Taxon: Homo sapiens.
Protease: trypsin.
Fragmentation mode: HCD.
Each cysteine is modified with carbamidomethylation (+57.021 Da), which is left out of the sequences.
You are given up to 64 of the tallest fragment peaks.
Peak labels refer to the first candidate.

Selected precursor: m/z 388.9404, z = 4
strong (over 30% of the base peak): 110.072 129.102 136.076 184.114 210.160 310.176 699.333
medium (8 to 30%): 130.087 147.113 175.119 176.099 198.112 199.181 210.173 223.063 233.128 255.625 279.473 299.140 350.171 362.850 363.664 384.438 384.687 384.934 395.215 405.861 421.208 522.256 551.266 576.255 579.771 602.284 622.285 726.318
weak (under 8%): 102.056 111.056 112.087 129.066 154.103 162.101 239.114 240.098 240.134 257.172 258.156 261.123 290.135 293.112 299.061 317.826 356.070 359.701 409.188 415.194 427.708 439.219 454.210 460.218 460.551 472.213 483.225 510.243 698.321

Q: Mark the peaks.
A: 147.113 (y1 +K), 310.176 (y2 +Y), 439.219 (y3 +E), 602.284 (y4 +Y), 699.333 (y5 +P), 350.171 (y5²⁺), 522.256 (y8²⁺ +SEK), 579.771 (y9²⁺ +D), 258.156 (b2 +RT), 395.215 (b3 +H), 198.112 (b3²⁺), 510.243 (b4 +D), 255.625 (b4²⁺), 299.140 (b5²⁺ +S), 726.318 (b6 +E), 363.664 (b6²⁺), 427.708 (b7²⁺ +K), 317.826 (b8³⁺ +P), 622.285 (b10²⁺ +YE), 415.194 (b10³⁺), 129.102 (y1-H2O), 130.087 (y1-NH3), 421.208 (y3-H2O), 290.135 (b5-H2O²⁺), 698.321 (a6), 384.438 (precursor-H2O⁴⁺), 384.687 (precursor-NH3⁴⁺), 233.128 (internal PY-CO), 239.114 (internal TH), 261.123 (internal PY), 293.112 (internal YE), 102.056 (immonium E), 110.072 (immonium H), 112.087 (immonium R-NH3), 136.076 (immonium Y), 384.934 (precursor-NH3⁴⁺ iso1)

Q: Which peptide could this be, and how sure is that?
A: RTHDSEKPYEYK - 99%